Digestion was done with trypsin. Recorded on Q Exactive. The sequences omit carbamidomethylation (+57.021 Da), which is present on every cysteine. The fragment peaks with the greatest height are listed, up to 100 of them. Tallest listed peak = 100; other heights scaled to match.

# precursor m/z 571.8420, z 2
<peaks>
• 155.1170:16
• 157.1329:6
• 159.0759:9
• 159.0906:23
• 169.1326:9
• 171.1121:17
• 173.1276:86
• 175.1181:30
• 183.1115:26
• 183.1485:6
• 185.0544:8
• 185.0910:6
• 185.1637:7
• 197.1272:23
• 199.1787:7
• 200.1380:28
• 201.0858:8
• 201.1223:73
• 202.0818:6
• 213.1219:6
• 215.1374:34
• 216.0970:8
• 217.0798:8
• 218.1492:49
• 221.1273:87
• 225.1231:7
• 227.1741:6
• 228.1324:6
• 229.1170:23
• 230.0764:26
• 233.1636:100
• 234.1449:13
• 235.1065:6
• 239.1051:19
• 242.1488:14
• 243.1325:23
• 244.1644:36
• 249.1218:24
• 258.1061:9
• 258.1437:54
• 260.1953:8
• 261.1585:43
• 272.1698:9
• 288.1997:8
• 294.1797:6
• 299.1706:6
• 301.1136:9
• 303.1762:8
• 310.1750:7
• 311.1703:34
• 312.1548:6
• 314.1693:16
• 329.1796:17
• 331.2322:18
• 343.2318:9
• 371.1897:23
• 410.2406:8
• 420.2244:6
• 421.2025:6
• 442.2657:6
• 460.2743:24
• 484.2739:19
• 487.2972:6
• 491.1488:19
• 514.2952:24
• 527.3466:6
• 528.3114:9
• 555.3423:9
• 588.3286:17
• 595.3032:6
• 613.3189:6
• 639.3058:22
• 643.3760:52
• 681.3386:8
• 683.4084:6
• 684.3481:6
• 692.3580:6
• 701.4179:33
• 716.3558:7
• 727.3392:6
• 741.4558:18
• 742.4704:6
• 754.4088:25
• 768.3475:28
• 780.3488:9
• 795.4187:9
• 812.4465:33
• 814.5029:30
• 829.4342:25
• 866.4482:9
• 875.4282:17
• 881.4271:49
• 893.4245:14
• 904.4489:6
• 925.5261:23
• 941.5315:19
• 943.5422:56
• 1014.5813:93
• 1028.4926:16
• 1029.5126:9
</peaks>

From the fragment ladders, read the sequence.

For the precursor at m/z 571.8420 in charge state 2+, the neutral mass is 1141.669 Da.

y series, reading in from the C-terminus, initial value water plus a proton (19.018):
y2 218.1492: +199.1314 = maybe A + K; order not shown
y3 331.2322: +113.0830 = L/I
y4 460.2743: +129.0421 = E
y5 588.3286: +128.0543 = Q
y6 701.4179: +113.0893 = L/I
y7 814.5029: +113.0850 = L/I
y8 943.5422: +129.0393 = E
y9 1014.5813: +71.0391 = A
From the last y ion up to MH+: 128.10 = K

Take a proton (1.007) as the start and read the b series from the N-terminus:
b2 200.1380: +199.1307 = maybe A + K; order not shown
b3 329.1796: +129.0416 = E
b4 442.2657: +113.0861 = L/I
b5 555.3423: +113.0766 = L/I
b6 683.4084: +128.0661 = Q
b7 812.4465: +129.0381 = E
b8 925.5261: +113.0796 = L/I
Last b -> MH+ - H2O (whole peptide): 199.14 = maybe A + K; order not shown

Sequence with mass gaps: KAELLQEL[199.1314]. I and L are not distinguished.

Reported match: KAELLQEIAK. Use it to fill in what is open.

199.1314 Da is AK, whose residues add up to 199.132.
Whole peptide: calculated 1141.671 Da, measured 1141.669.

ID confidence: 99%
Peak labels: b2-17 (183.1115), b2 (200.1380), y2-17 (201.1223), y2 (218.1492), b3-18 (311.1703), b3-17 (312.1548), int. AEL (314.1693), b3 (329.1796), y3 (331.2322), int. LQE (371.1897), b4 (442.2657), y4 (460.2743), int. ELLQ (484.2739), b5 (555.3423), y5 (588.3286), b6 (683.4084), y6 (701.4179), b7-17 (795.4187), b7 (812.4465), y7 (814.5029), b8 (925.5261), y8 (943.5422), y9 (1014.5813)